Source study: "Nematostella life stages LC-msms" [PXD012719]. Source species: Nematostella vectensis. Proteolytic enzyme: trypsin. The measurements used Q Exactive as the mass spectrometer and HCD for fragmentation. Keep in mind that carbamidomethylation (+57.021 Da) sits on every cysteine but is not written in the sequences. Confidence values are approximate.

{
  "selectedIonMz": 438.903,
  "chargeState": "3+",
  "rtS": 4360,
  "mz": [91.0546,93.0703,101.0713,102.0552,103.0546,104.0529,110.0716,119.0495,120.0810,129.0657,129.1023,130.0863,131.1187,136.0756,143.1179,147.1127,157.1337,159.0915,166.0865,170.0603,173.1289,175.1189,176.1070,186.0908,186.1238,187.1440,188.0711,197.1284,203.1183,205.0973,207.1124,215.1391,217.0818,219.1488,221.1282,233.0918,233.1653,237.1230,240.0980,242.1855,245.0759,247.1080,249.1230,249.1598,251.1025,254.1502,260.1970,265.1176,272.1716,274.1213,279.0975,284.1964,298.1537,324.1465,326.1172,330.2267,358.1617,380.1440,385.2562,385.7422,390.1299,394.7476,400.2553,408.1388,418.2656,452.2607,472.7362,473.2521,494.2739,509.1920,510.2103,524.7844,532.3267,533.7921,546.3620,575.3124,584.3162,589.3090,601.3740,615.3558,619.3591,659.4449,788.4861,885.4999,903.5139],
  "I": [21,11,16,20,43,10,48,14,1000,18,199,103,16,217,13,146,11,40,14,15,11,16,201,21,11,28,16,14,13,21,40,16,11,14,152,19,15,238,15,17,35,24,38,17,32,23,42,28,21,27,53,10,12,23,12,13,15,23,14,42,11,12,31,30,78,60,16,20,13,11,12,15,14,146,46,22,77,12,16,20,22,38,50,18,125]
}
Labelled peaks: Imm-F at 120.0810; int TY-CO at 237.1230; Imm-Y at 136.0756; y1-H2O at 129.1023; a2 at 221.1282; y9^2 at 533.7921; y1 at 147.1127; y8 at 903.5139; y1-NH3 at 130.0863; y4 at 418.2656; y10^2 at 584.3162; y8^2 at 452.2607; int YD at 279.0975; y7 at 788.4861; y5 at 546.3620; y2 at 260.1970; y7-H2O^2 at 385.7422; b2 at 249.1230; y6 at 659.4449; int DE at 245.0759; int YD-CO at 251.1025; y4-H2O at 400.2553; int YDE at 408.1388; int TY at 265.1176; int TL-CO at 187.1440; int TY-H2O at 247.1080; int TYD at 380.1440; y10-H2O^2 at 575.3124; Imm-E at 102.0552; y8-H2O at 885.4999; y2-H2O at 242.1855; int TL at 215.1391; y9-H2O^2 at 524.7844; int DEL at 358.1617; int TL-H2O at 197.1284; y6^2 at 330.2267; y7^2 at 394.7476; int KG at 186.1238; int YDE-H2O at 390.1299; int DE-CO at 217.0818
Likeliest peptide: FTYDELKGTLK, probability 0.99
PTMs: none
Share of listed intensity explained: 77%
Bond coverage: 9 of 10
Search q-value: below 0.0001
Neutral mass: 1313.687 Da
Order not fixed by the main ion series: G8-T9